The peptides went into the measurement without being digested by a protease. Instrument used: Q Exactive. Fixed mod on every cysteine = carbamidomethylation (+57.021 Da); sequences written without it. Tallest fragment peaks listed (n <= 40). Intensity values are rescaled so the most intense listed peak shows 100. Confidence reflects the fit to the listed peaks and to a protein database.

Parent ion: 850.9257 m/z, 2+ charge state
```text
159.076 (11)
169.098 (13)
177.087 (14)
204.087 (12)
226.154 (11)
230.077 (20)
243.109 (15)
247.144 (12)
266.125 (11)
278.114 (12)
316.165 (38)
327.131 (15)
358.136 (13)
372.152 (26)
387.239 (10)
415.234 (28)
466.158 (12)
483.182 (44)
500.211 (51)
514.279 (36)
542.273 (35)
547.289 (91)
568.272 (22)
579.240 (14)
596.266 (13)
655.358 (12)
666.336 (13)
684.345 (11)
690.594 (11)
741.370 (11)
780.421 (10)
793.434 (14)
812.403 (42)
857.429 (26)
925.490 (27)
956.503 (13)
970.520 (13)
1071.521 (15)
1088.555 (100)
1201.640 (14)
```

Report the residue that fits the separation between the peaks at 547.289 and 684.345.
The gap amounts to 137.056; the matching residue is histidine (H) at residue mass 137.059.

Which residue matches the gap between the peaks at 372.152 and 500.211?
The peaks are 128.059 apart, matching glutamine (Q) with residue mass 128.059.

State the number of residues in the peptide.
The peptide has 16 residues.

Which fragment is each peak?
y5 (547.29); y6 (684.35); y7 (741.37); y8 (812.40); y9 (925.49); y10 (1088.56); y11 (1201.64); b4 (372.15); b5 (500.21); y10-NH3 (1071.52); b5-NH3 (483.18); b6-NH3 (596.27); internal PA (169.10); internal DN (230.08); internal NQ (243.11); internal FV (247.14); internal AGH (266.13); internal PAF (316.17); internal DNQ (358.14); internal PAFV (415.23)

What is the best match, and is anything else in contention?
  AADNQIYIAGHPAFVN 99%